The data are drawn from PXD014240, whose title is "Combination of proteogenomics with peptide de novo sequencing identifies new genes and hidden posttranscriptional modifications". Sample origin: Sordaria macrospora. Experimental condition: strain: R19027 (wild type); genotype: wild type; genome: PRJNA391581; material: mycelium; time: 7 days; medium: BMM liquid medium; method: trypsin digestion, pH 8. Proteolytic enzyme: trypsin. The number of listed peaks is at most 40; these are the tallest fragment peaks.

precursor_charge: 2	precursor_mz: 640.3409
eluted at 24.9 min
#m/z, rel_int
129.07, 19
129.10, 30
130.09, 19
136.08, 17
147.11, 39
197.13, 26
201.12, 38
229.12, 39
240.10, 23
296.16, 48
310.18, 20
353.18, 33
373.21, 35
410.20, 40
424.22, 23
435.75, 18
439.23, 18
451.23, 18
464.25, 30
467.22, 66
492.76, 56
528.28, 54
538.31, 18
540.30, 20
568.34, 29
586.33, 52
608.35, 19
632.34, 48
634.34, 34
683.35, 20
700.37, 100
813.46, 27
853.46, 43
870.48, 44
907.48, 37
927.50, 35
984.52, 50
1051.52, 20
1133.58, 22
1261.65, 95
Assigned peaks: {"147.11": "y1 +K", "373.21": "y3 +PE", "586.33": "y5 +GR", "700.37": "y6 +N", "813.46": "y7 +L", "870.48": "y8 +G", "435.75": "y8^2", "927.50": "y9 +G", "464.25": "y9^2", "984.52": "y10 +G", "492.76": "y10^2", "528.28": "y11^2 +A", "296.16": "b3 +[Gln->pyro-Glu]-QIA", "353.18": "b4 +G", "410.20": "b5 +G", "467.22": "b6 +G", "907.48": "b10", "1133.58": "b12 +PE", "129.10": "y1-H2O", "130.09": "y1-NH3", "683.35": "y6-NH3", "197.13": "a2", "439.23": "a6", "129.07": "int AG"}
Peptide matches:
  [Gln->pyro-Glu]-QIAGGGLNGRPEK (very strong, 99%)
Modified residues: cyclisation to pyroglutamate on the N-terminus; Precursor mass error: -0.6 ppm; Explained intensity: 64%; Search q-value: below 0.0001; From protein: Geranylgeranyl transferase type-2 subunit beta (SMACR_08042, A0A8S8ZRU4); Protein's organism: Sordaria macrospora; Residues whose order the peaks leave open: Q1-I2, G9-R10, P11-E12